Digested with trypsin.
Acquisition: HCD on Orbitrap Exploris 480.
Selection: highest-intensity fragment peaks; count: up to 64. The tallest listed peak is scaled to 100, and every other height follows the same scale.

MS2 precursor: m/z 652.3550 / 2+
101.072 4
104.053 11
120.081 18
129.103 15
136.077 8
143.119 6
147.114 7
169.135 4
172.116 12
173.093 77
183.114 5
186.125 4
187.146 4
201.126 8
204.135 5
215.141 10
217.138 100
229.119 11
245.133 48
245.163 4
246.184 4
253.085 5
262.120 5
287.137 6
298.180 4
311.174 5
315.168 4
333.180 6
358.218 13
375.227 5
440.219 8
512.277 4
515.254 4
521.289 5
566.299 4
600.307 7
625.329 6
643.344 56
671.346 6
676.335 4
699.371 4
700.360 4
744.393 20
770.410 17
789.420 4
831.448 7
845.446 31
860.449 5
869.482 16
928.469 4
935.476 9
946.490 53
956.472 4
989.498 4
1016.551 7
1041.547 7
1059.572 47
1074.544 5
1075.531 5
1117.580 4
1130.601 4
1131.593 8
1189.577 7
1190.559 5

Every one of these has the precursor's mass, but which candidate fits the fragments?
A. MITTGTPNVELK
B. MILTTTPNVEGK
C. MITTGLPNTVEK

B - MILTTTPNVEGK. The matched b and y ions number 3 for A, 10 for B and 4 for C.

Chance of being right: 99%
Peak assignments:
y1 147.114
y2 204.135
y3 333.180
y6 643.344
y7 744.393
y8 845.446
y9 946.490
y10 1059.572
b2 245.133
b3 358.218
y1-H2O 129.103
y2-H2O 186.125
y3-H2O 315.168
y6-H2O 625.329
y9-H2O 928.469
y10-H2O^2 521.289
a2 217.138
internal LT-CO 187.146
internal VE-CO 201.126
internal LT 215.141
internal VE 229.119
internal PNV 311.174
internal PNVE 440.219
imm. M 104.053